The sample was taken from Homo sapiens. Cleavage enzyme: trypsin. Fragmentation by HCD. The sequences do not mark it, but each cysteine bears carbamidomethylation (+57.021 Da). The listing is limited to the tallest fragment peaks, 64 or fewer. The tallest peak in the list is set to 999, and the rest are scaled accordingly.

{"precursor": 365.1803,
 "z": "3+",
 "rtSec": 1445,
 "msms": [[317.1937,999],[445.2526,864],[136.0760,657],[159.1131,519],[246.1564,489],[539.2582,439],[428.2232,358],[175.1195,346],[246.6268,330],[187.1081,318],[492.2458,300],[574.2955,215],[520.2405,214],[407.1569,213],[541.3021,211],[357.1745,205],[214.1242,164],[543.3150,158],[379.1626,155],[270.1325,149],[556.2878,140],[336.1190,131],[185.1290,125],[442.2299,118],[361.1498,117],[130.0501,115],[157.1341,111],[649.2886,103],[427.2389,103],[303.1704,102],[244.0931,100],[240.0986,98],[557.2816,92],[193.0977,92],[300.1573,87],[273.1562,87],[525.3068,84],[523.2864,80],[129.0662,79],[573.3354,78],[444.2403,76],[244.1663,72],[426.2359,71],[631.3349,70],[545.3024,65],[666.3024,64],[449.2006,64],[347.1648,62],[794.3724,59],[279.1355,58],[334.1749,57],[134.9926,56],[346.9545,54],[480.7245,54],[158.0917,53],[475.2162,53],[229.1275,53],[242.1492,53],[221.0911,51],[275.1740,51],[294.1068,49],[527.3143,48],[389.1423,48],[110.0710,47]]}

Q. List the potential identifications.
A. IADGYEQAAR [near certain]

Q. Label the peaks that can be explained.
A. y(1) 175.1195, y(2) 246.1564, y(3) 317.1937, y(4) 445.2526, y(5) 574.2955, b(2) 185.1290, b(3) 300.1573, b(4) 357.1745, b(5) 520.2405, b(6) 649.2886, y(1)-17 158.0917, y(2)-17 229.1275, y(4)-18 427.2389, y(4)-17 428.2232, y(5)-18 556.2878, y(5)-17^2+ 279.1355, a(2) 157.1341, a(5) 492.2458, int(GY-28) 193.0977, int(GY) 221.0911, int(ADG) 244.0931, int(DGY) 336.1190, int(ADGY) 407.1569, Imm-Y 136.0760

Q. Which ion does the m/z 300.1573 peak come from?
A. That's b(3) at m/z 300.1573, in other words the first 3 residues (IAD), charge 1+.